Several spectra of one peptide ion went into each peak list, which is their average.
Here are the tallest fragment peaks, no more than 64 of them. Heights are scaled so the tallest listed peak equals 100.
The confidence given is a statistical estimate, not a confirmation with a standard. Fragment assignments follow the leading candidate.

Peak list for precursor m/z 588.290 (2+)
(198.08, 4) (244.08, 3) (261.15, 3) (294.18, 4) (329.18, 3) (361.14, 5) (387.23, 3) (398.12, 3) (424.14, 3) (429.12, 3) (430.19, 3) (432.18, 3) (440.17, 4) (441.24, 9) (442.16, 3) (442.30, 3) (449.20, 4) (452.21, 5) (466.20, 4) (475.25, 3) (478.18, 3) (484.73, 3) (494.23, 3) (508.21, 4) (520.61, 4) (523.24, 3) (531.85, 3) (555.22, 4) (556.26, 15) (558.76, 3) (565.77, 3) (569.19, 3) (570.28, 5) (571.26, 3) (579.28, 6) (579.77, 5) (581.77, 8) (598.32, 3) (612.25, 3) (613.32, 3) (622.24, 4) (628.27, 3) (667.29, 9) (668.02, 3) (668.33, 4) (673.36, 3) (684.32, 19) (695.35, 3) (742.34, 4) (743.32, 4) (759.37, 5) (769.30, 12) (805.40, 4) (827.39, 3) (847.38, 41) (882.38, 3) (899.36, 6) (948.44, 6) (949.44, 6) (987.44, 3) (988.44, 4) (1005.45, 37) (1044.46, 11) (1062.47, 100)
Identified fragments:
- internal QD, 244.08
- y2, 294.18
- b4, 329.18
- y3, 441.24
- y7-NH3++, 466.20
- y8-H2O++, 494.23
- y4, 556.26
- precursor-H2O++, 579.28
- precursor-NH3++, 579.77
- y5-NH3, 667.29
- y5, 684.32
- y6, 847.38
- b8, 882.38
- y7, 948.44
- y7 M+1, 949.44
- y8-H2O, 987.44
- y8-NH3, 988.44
- y8, 1005.45
- y9-H2O, 1044.46
- y9, 1062.47
Interpretation: IGGTYQDFFK [99%]
Formula: C56H78N12O16
Monoisotopic mass: 1174.5659 Da
Bond coverage: 8 of 9
Order taken from the database: F9-K10

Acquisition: The sample originates from Zea mays. These are CID spectra.